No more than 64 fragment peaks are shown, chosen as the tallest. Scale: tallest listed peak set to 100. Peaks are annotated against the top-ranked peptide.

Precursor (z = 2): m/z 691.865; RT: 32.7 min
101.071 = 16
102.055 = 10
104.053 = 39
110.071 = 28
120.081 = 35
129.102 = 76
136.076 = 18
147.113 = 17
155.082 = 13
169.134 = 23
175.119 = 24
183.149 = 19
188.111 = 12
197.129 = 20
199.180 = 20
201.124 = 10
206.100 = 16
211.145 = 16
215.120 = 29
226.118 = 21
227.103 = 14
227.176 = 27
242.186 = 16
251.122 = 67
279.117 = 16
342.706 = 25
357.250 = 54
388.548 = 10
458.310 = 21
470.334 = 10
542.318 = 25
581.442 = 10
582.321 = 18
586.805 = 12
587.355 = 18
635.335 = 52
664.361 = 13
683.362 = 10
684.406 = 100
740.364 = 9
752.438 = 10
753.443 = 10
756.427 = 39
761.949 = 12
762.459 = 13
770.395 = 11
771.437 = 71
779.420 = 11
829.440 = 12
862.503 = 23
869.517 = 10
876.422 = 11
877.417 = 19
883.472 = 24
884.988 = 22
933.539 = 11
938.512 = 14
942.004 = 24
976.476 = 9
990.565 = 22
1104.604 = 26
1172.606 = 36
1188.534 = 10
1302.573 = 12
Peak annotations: y1-H2O at 129.102 | a2 at 251.122 | y3 at 357.250 | imm M at 104.053 | imm F at 120.081 | y10 at 1104.604 | y7 at 862.503 | y9 at 990.565 | imm Y at 136.076 | y1 at 147.113 | b2 at 279.117 | y2-H2O at 242.186 | imm Q at 101.071 | y8 at 933.539 | y4 at 470.334
Best match: MFNGATQYLPLK [almost certain]
Formula: C64H99N15O17S
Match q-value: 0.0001
Organism: Akkermansia muciniphila
Measured neutral mass: 1381.715 Da
Residues whose order the peaks leave open: M1-F2, T6-Y8, P10-L11
Probably mixed in: ILLKLSGEALRSPGSMDNISPEIVAR, 4+, precursor 692.39. Ions: y1 at 175.119 | b2 at 227.176 | y4 at 458.310 | b5 at 581.442 | y5 at 587.355 | y6 at 684.406 | y7 at 771.437

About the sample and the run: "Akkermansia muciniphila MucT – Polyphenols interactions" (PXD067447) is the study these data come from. Species: Akkermansia muciniphila ATCC BAA-835. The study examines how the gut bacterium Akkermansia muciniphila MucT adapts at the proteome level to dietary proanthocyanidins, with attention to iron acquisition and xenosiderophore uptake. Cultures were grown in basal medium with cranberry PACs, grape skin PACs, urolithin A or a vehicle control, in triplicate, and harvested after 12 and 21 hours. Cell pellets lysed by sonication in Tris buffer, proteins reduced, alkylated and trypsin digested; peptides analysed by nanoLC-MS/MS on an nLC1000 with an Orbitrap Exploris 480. Experimental condition: strain: MucT (ATCC BAA-835); material: cells; medium: basal medium; treatment: vehicle control; time: 21 h. The protein sample was treated with trypsin for digestion. For these measurements the instrument was Orbitrap Exploris 480 and fragmentation was done by HCD.